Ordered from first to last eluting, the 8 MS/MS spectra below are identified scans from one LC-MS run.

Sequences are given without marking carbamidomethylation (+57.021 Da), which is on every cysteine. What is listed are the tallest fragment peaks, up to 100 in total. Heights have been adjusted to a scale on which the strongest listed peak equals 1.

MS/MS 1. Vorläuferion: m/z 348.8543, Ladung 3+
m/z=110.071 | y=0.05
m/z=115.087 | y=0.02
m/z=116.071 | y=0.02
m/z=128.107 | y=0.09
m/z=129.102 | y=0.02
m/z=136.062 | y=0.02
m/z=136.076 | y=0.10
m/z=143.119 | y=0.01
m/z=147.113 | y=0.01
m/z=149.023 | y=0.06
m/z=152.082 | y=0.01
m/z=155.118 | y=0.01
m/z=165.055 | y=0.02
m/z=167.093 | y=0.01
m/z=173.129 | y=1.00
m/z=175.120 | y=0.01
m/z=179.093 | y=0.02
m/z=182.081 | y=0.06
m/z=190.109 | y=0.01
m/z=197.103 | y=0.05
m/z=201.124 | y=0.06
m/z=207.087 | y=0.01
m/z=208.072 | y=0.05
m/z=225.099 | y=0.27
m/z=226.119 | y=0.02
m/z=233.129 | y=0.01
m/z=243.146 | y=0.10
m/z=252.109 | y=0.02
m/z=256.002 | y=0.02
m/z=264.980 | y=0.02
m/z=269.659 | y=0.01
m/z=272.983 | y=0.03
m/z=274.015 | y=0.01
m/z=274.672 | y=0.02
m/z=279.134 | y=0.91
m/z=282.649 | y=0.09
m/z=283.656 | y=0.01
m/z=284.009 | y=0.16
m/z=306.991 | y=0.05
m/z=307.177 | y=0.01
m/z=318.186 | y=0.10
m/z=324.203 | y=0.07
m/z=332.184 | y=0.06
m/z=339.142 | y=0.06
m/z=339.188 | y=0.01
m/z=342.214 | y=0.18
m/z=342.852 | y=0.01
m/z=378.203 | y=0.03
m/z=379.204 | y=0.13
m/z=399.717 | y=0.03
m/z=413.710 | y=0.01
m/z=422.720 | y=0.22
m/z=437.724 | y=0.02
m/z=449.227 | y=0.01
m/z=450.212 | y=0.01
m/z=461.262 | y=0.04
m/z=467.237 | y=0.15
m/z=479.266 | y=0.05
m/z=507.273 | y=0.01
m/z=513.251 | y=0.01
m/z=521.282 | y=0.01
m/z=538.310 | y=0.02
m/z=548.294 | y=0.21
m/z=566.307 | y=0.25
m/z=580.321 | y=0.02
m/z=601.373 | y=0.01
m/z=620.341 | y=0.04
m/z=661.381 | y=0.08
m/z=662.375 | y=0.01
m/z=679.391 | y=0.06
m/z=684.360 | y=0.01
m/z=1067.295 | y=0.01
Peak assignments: 110.07 -> immonium H, 136.08 -> immonium Y, 173.13 -> a2, 182.08 -> y1, 197.10 -> int SH-CO, 201.12 -> b2, 207.09 -> int SH-H2O, 225.10 -> int SH, 243.15 -> int NK, 252.11 -> int HN, 279.13 -> y2, 339.14 -> int SHN, 342.21 -> int NKV, 342.85 -> precursor-H2O(3+), 378.20 -> y3, 379.20 -> y6(2+), 422.72 -> y7(2+), 467.24 -> int SHNK, 479.27 -> y8(2+), 620.34 -> y5
Possible identities:
1) SISHNKVPY (almost certain)
Mods: none; Elemental formula: C47H73N13O14; Calculated monoisotopic mass: 1043.5400 Da; Source protein: Utrophin (UTRN, P46939); Position in protein: 2821-2829

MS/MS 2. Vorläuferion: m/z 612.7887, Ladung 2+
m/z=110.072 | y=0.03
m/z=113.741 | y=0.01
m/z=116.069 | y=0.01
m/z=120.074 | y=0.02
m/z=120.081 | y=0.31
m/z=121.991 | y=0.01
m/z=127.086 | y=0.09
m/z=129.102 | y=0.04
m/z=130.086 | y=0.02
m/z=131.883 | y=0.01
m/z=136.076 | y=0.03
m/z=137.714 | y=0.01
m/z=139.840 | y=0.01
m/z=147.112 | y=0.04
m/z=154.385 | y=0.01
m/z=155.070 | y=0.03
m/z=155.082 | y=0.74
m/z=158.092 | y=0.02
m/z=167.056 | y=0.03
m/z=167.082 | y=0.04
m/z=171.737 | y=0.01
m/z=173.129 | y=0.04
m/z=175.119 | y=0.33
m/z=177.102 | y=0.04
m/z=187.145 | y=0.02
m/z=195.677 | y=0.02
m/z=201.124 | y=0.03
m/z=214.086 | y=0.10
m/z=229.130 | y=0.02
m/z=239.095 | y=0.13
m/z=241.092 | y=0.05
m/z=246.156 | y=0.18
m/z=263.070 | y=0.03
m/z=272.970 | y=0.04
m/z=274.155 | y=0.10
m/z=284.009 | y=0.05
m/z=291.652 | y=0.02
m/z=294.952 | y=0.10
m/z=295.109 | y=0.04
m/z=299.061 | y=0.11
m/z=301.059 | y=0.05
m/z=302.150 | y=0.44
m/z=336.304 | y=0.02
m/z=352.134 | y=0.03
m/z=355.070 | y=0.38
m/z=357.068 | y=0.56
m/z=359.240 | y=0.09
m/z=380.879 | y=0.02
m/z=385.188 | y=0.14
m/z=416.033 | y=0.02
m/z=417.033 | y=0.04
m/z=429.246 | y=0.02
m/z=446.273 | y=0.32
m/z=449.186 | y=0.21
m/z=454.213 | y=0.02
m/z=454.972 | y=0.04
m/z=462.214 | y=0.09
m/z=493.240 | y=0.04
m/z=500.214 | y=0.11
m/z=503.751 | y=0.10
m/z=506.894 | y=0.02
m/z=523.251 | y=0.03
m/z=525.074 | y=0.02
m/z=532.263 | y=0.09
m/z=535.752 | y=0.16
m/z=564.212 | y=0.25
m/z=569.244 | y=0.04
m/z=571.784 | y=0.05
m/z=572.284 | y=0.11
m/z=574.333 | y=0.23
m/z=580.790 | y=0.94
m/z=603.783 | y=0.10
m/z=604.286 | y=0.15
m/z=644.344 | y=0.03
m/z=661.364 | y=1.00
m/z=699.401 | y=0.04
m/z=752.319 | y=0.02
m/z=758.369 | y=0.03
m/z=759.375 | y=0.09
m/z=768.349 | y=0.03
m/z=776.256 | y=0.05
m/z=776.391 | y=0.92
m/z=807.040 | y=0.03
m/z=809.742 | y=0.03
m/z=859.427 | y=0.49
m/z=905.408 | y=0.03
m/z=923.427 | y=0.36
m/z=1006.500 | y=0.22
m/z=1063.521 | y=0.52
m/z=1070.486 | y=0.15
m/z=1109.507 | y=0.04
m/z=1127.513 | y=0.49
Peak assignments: 120.08 -> immonium F, 127.09 -> a2, 155.08 -> b2, 158.09 -> y1-NH3, 173.13 -> int SL-CO, 175.12 -> y1, 201.12 -> int SL, 229.13 -> y2-NH3, 246.16 -> y2, 263.07 -> int M(+15.99)D, 274.16 -> a3, 295.11 -> int FM(+15.99), 302.15 -> b3, 352.13 -> int GFM(+15.99), 359.24 -> y3, 385.19 -> b4-CH4SO, 429.25 -> y4-NH3, 446.27 -> y4, 449.19 -> b4, 462.21 -> y8(2+), 500.21 -> b5-CH4SO, 503.75 -> y9-CH4SO(2+), 535.75 -> y9(2+), 564.21 -> b5, 574.33 -> y5, 580.79 -> precursor-CH4SO(2+), 603.78 -> precursor-H2O(2+), 661.36 -> y6, 776.39 -> y7, 859.43 -> y8-CH4SO, 905.41 -> y8-H2O, 923.43 -> y8, 1006.50 -> y9-CH4SO, 1063.52 -> y10-CH4SO, 1070.49 -> y9, 1109.51 -> y10-H2O, 1127.51 -> y10
Possible identities:
1) PGFM(+15.99)DSQSLAR (almost certain)
Mods: oxidation on M4; Elemental formula: C51H81N15O18S; Calculated monoisotopic mass: 1223.5605 Da; Source protein: Gamma-2-syntrophin (SNTG2, Q9NY99); Position in protein: 523-533

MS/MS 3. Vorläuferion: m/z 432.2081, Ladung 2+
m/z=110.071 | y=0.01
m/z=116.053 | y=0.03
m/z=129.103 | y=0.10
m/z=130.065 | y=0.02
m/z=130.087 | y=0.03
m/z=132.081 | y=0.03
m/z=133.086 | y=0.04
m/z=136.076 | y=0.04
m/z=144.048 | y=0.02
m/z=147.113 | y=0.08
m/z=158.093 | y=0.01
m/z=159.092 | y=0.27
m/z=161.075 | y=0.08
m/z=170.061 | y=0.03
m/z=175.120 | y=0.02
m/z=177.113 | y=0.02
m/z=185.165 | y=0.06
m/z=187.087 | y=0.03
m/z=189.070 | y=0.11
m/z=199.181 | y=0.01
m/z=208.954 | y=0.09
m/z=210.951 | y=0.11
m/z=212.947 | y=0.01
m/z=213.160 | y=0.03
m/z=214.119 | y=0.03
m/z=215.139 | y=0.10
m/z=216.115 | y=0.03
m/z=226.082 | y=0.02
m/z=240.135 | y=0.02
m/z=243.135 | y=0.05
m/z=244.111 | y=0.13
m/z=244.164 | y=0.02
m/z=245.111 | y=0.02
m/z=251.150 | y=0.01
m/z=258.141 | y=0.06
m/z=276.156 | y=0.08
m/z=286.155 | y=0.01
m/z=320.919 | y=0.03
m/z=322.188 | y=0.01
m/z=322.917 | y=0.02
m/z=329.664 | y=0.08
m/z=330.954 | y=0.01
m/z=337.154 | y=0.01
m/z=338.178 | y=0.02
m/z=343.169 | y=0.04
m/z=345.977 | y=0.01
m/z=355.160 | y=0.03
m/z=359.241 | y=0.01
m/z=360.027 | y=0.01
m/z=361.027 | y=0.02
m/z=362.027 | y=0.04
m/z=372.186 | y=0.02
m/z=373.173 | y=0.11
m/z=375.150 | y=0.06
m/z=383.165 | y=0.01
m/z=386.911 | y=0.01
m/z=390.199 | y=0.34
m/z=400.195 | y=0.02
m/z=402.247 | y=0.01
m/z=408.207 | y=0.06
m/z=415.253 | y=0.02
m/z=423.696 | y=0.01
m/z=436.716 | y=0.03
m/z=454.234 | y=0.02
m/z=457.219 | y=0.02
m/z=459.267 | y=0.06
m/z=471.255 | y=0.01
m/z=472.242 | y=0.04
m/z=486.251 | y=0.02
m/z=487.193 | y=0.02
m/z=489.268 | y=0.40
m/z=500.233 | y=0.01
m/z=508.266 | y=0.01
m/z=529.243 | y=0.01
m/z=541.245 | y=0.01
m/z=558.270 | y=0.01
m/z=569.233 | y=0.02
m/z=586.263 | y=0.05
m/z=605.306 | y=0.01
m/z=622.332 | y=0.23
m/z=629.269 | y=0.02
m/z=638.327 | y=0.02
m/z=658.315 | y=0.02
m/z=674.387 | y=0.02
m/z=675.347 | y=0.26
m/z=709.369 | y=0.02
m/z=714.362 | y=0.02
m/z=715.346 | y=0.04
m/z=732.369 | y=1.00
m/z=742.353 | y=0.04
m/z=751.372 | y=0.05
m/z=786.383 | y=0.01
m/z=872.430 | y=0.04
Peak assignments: 129.10 -> y1-H2O, 130.09 -> y1-NH3, 147.11 -> y1, 159.09 -> immonium W, 161.08 -> a2, 189.07 -> b2, 214.12 -> int VN, 276.16 -> y2, 286.16 -> int WV, 329.66 -> y5-NH3(2+), 338.18 -> y5(2+), 372.19 -> y3-H2O, 373.17 -> y3-NH3, 375.15 -> b3, 390.20 -> y3, 423.70 -> precursor-NH3(2+), 457.22 -> int GWVN, 471.26 -> y4-H2O, 472.24 -> y4-NH3, 489.27 -> y4, 529.24 -> int WVNE, 658.32 -> y5-NH3, 675.35 -> y5, 714.36 -> y6-H2O, 715.35 -> y6-NH3, 732.37 -> y6
Possible identities:
1) MGWVNEK (almost certain)
Mods: none; Elemental formula: C38H58N10O11S; Calculated monoisotopic mass: 862.4007 Da; Source protein: Gamma-2-syntrophin (SNTG2, Q9NY99); Position in protein: 300-306

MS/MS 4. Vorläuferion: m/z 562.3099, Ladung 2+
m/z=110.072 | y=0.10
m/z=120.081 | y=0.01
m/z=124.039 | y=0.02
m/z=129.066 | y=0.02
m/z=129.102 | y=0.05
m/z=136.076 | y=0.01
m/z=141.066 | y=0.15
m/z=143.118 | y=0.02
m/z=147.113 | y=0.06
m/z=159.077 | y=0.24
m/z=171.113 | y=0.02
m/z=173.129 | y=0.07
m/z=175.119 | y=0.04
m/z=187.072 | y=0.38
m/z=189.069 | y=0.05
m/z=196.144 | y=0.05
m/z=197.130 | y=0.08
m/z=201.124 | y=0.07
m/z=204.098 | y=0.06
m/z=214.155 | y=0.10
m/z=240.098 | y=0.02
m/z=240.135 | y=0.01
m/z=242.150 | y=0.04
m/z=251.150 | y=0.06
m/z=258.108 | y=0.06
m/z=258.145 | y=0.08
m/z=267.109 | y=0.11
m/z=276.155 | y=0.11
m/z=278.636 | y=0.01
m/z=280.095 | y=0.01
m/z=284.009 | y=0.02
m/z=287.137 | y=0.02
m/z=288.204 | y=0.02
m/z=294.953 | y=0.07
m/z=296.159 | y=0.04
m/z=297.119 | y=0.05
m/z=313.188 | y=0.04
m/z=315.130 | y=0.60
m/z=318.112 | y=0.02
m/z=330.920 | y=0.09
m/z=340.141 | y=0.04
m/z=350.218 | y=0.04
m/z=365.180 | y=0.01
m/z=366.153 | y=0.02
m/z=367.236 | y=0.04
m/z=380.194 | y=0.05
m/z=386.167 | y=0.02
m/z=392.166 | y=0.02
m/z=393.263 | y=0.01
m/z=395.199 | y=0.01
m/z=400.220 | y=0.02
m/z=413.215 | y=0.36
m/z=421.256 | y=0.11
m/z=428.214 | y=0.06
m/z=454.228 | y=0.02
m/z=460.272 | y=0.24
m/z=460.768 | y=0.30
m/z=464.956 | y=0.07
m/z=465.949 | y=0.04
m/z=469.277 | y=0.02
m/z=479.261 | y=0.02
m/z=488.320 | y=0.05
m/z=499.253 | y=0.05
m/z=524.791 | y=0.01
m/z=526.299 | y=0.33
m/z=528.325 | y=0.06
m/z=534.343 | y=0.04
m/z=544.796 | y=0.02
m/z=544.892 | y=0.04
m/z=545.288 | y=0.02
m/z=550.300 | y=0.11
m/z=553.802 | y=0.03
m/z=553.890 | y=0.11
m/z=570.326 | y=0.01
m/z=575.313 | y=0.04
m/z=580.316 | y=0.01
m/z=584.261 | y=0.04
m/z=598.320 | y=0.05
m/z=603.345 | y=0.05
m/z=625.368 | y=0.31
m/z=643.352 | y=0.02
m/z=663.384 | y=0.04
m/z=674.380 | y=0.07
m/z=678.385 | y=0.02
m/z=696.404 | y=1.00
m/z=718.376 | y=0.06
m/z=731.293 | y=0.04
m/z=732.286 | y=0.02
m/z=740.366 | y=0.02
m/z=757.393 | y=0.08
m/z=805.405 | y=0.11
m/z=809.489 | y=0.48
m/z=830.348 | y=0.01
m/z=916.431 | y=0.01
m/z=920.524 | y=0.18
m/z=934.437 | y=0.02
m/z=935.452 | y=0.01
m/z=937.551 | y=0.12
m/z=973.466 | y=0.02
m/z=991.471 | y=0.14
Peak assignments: 110.07 -> immonium H, 129.10 -> y1-H2O, 143.12 -> int AV-CO, 147.11 -> y1, 159.08 -> a2, 171.11 -> int AV, 187.07 -> b2, 214.16 -> int QI-CO, 240.10 -> int EQ-H2O, 242.15 -> int QI, 251.15 -> int IH, 258.11 -> int EQ, 258.15 -> y2-H2O, 267.11 -> int HE, 276.16 -> y2, 287.14 -> a3, 297.12 -> b3-H2O, 313.19 -> y5(2+), 315.13 -> b3, 350.22 -> int VIH, 380.19 -> int IHE, 400.22 -> a4, 413.22 -> y3, 421.26 -> int AVIH, 428.21 -> b4, 460.27 -> y8-H2O(2+), 460.77 -> y8-NH3(2+), 469.28 -> y8(2+), 479.26 -> int VIHE, 499.25 -> b5, 524.79 -> y9-H2O(2+), 526.30 -> y4, 553.80 -> precursor-NH3(2+), 570.33 -> a6, 598.32 -> b6, 625.37 -> y5, 696.40 -> y6, 809.49 -> y7, 920.52 -> y8-NH3, 937.55 -> y8
Possible identities:
1) GEQIAVIHEK (almost certain)
Mods: none; Elemental formula: C49H82N14O16; Calculated monoisotopic mass: 1122.6033 Da; Source protein: Utrophin (UTRN, P46939); Position in protein: 1921-1930

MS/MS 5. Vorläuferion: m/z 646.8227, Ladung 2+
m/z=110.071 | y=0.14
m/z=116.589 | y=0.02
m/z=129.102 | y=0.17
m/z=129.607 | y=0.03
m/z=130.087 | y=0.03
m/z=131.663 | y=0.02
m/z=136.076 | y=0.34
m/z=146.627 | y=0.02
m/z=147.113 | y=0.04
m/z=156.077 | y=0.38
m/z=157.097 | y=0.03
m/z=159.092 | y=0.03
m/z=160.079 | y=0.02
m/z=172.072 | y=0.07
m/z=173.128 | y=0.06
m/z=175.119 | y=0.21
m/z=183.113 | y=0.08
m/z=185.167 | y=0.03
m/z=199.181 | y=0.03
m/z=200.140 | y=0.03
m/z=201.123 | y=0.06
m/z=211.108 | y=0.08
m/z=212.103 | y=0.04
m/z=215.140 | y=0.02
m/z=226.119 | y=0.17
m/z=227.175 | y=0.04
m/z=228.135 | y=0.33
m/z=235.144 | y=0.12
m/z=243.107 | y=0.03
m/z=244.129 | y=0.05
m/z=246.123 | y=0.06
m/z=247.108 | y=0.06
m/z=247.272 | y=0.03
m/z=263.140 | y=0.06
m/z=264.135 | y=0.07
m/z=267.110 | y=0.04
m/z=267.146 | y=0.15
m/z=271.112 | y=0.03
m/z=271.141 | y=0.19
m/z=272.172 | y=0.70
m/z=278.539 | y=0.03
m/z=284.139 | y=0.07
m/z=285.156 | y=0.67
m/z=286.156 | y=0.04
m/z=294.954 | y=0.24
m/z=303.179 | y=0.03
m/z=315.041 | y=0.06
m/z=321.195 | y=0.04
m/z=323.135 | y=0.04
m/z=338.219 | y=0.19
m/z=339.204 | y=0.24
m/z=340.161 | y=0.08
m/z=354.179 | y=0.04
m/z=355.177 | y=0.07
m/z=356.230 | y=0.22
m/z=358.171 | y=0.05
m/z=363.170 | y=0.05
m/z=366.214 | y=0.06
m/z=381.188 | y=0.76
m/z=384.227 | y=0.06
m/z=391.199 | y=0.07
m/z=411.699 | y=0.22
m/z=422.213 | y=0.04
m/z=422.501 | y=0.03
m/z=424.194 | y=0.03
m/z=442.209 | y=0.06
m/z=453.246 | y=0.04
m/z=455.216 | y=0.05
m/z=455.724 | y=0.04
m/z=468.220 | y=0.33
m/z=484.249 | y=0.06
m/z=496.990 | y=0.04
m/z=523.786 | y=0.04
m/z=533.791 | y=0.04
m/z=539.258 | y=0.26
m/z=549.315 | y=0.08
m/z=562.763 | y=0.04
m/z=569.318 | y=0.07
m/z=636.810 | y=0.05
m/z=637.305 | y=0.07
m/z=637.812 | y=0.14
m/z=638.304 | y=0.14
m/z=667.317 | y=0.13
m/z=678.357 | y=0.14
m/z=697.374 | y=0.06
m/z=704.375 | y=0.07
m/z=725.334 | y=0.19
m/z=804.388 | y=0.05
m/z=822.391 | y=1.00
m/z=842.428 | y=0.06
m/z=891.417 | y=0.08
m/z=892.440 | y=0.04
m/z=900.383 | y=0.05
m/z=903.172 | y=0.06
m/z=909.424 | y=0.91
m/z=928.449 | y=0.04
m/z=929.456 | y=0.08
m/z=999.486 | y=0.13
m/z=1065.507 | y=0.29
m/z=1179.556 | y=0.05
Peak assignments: 110.07 -> immonium H, 129.10 -> int GV-CO, 156.08 -> y1, 157.10 -> int GV, 159.09 -> immonium W, 172.07 -> int NG, 200.14 -> a2, 211.11 -> b2-NH3, 226.12 -> int PQ, 228.14 -> b2, 244.13 -> int GVS, 267.11 -> y2-NH3, 267.15 -> b3-H2O, 271.14 -> int NGV, 284.14 -> y2, 285.16 -> b3, 355.18 -> int PWA, 356.23 -> a4, 358.17 -> int NGVS, 363.17 -> y6(2+), 366.21 -> b4-H2O, 381.19 -> y3, 384.23 -> b4, 411.70 -> y7(2+), 442.21 -> int SPWA, 453.25 -> b5-H2O, 455.22 -> y8(2+), 468.22 -> y4, 539.26 -> y5, 637.81 -> precursor-H2O(2+), 638.30 -> precursor-NH3(2+), 667.32 -> int PWASPQ, 725.33 -> y6, 804.39 -> y7-H2O, 822.39 -> y7, 891.42 -> y8-H2O, 909.42 -> y8, 1065.51 -> y10, 1179.56 -> y11
Possible identities:
1) INGVSPWASPQH (almost certain)
Mods: none; Elemental formula: C58H85N17O17; Calculated monoisotopic mass: 1291.6309 Da; Source protein: Utrophin (UTRN, P46939); Position in protein: 3362-3373

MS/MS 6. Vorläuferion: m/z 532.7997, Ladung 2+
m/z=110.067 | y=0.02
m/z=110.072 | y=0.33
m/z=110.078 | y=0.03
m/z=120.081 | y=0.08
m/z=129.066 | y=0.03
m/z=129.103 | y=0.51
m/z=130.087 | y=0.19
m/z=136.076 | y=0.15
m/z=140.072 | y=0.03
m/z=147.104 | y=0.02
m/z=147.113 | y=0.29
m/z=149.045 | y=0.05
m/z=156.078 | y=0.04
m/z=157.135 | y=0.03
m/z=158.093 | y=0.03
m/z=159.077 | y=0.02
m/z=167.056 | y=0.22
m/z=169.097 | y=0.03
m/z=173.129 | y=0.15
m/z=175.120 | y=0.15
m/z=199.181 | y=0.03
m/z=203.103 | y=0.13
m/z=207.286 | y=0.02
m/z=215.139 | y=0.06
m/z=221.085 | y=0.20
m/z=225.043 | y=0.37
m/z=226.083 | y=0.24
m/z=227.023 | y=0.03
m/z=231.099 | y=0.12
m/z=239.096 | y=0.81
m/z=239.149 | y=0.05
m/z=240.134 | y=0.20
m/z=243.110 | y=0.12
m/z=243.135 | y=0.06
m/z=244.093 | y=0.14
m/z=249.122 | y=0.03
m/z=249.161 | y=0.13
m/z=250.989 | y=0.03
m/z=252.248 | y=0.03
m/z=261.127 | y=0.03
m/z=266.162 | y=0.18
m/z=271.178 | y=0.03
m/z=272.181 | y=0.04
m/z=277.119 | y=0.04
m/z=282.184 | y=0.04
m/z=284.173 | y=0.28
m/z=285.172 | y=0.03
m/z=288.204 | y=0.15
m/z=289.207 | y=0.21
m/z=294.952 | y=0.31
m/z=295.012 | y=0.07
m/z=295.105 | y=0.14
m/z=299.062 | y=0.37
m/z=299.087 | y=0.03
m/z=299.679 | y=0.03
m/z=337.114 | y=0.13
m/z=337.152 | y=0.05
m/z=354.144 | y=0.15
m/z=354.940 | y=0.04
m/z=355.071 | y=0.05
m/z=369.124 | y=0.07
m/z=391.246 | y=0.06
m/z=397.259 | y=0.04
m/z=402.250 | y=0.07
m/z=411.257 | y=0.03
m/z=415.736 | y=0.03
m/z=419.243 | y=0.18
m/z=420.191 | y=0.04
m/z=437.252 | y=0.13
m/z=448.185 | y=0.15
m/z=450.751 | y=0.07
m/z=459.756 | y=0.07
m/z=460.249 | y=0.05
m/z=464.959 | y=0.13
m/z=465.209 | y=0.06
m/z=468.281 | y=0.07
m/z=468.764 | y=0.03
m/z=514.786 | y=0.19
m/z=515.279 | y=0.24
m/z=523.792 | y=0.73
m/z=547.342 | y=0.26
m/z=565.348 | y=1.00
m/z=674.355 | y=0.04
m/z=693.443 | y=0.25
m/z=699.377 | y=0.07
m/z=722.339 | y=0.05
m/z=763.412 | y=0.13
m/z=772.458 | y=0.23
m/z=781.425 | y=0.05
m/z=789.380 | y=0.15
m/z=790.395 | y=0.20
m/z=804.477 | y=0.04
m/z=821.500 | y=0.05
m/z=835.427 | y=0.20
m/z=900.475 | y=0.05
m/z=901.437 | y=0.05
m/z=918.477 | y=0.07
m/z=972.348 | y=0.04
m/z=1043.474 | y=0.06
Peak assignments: 110.07 -> immonium H, 129.10 -> y1-H2O, 130.09 -> y1-NH3, 147.11 -> y1, 226.08 -> b2-H2O, 244.09 -> b2, 266.16 -> y2-H2O, 282.18 -> int PAL, 284.17 -> y2, 354.14 -> b3-H2O, 397.26 -> y3, 411.26 -> y7(2+), 419.24 -> int PALH, 459.76 -> y8-NH3(2+), 468.28 -> y8(2+), 523.79 -> precursor-H2O(2+), 565.35 -> y5, 693.44 -> y6, 763.41 -> b7-H2O, 781.43 -> b7, 804.48 -> y7-NH3, 821.50 -> y7, 900.48 -> b8-H2O, 918.48 -> b8
Possible identities:
1) ENQKPALHK (almost certain)
Mods: none; Elemental formula: C46H77N15O14; Calculated monoisotopic mass: 1063.5774 Da; Source protein: Utrophin (UTRN, P46939); Position in protein: 958-966

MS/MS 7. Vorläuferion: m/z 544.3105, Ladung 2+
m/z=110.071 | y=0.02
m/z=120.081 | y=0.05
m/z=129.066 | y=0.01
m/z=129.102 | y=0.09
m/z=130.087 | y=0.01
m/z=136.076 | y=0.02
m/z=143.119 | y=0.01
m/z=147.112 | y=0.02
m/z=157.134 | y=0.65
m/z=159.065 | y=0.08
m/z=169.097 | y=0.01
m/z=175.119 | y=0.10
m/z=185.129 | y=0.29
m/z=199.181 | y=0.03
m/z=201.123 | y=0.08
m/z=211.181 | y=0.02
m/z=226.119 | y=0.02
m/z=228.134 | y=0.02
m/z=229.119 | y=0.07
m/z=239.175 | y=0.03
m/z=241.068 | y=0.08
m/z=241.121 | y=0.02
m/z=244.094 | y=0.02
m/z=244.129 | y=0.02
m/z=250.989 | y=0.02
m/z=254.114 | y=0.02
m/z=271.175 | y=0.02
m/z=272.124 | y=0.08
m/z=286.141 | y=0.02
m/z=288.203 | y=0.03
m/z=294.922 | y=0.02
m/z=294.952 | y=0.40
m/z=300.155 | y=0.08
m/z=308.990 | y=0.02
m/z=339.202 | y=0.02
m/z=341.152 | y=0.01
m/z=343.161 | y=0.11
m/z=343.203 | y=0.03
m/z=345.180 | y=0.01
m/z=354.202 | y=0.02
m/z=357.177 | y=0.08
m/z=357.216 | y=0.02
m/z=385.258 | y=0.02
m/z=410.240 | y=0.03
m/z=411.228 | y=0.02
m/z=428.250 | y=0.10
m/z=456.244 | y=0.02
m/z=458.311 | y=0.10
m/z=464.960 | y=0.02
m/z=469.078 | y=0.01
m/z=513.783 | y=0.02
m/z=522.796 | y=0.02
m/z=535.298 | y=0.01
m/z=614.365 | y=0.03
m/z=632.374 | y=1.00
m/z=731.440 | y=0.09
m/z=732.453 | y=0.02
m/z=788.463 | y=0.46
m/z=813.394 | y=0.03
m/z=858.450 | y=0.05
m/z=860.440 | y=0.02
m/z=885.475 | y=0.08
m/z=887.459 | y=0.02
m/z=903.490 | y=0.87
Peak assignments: 157.13 -> a2, 175.12 -> y1, 185.13 -> b2, 201.12 -> int LD-CO, 226.12 -> int GVS-H2O, 229.12 -> int LD, 244.13 -> int GVS, 271.18 -> y2-NH3, 272.12 -> int DGV, 286.14 -> int LDG, 288.20 -> y2, 300.16 -> b3, 345.18 -> int SSGI, 357.18 -> b4, 357.22 -> y7-H2O(2+), 428.25 -> a5, 456.24 -> b5, 458.31 -> y4, 535.30 -> precursor-H2O(2+), 614.37 -> y6-H2O, 632.37 -> y6, 731.44 -> y7, 788.46 -> y8, 885.48 -> y9-H2O, 903.49 -> y9
Possible identities:
1) ALDGVSSGILR (almost certain)
Mods: none; Elemental formula: C46H82N14O16; Calculated monoisotopic mass: 1086.6033 Da; Source protein: Gamma-2-syntrophin (SNTG2, Q9NY99); Position in protein: 248-258

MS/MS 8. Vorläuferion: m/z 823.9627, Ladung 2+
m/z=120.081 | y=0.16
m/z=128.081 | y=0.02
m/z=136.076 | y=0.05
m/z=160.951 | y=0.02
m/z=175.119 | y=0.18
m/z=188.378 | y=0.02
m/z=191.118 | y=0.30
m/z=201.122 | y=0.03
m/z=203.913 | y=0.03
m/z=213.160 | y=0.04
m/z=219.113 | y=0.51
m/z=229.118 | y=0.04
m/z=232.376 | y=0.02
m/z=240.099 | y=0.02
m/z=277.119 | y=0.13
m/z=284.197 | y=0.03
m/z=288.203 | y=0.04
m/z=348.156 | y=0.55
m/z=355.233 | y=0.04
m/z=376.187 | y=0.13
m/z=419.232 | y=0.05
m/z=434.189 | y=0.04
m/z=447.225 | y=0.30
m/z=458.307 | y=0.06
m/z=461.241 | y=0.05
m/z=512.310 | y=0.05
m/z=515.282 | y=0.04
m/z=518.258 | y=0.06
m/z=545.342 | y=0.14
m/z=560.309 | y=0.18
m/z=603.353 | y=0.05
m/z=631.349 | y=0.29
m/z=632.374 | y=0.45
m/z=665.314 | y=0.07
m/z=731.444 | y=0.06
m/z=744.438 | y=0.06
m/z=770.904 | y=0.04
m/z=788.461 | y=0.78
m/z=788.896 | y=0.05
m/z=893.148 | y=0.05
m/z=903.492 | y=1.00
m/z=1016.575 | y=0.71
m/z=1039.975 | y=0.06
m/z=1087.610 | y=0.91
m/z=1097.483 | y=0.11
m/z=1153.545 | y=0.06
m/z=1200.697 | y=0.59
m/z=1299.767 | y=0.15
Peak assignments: 120.08 -> immonium F, 175.12 -> y1, 191.12 -> a2, 201.12 -> int EV-CO, 213.16 -> int VL, 219.11 -> b2, 229.12 -> int EV, 277.12 -> int FE, 284.20 -> int VLA, 288.20 -> y2, 348.16 -> b3, 376.19 -> int FEV, 419.23 -> a4, 447.23 -> b4, 458.31 -> y4, 545.34 -> y5, 560.31 -> b5, 603.35 -> a6, 631.35 -> b6, 632.37 -> y6, 731.44 -> y7, 744.44 -> b7, 788.46 -> y8, 903.49 -> y9, 1016.58 -> y10, 1087.61 -> y11, 1200.70 -> y12, 1299.77 -> y13
Possible identities:
1) AFEVLALDGVSSGILR (almost certain)
Mods: none; Elemental formula: C74H123N19O23; Calculated monoisotopic mass: 1645.9039 Da; Source protein: Gamma-2-syntrophin (SNTG2, Q9NY99); Position in protein: 243-258

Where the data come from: Sample species: Homo sapiens. Fragmentation mode: HCD.